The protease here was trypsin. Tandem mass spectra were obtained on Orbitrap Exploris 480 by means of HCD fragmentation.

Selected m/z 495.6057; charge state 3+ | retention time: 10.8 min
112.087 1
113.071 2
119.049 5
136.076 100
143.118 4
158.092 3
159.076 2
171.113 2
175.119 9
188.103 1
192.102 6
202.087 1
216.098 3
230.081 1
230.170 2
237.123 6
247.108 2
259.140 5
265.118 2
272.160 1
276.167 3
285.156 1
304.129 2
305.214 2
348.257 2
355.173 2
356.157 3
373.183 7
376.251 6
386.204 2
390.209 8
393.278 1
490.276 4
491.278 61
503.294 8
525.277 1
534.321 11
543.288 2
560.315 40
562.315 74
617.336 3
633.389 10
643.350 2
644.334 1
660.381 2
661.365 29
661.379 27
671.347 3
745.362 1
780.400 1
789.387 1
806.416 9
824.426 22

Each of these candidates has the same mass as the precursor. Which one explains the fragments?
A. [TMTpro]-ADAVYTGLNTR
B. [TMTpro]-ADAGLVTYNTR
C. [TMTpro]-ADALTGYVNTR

The answer is A.

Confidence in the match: 0.99
What each peak is: 112.087 = immonium R-NH3 | 136.076 = immonium Y | 143.118 = int AV-CO | 158.092 = y1-NH3 | 159.076 = int TG | 171.113 = int AV | 175.119 = y1 | 188.103 = int NT-CO | 216.098 = int NT | 237.123 = int YT-CO | 247.108 = int YT-H2O | 259.140 = y2-NH3 | 265.118 = int YT | 272.160 = int TGL | 276.167 = y2 | 285.156 = int GLN | 305.214 = tag ion | 348.257 = a1 | 373.183 = y3-NH3 | 376.251 = b1 | 386.204 = int TGLN | 390.209 = y3 | 491.278 = b2 | 503.294 = y4 | 534.321 = a3 | 543.288 = y5-NH3 | 560.315 = y5 | 562.315 = b3 | 633.389 = a4 | 643.350 = y6-H2O | 644.334 = y6-NH3 | 661.365 = y6 | 661.379 = b4 | 806.416 = y7-H2O | 824.426 = y7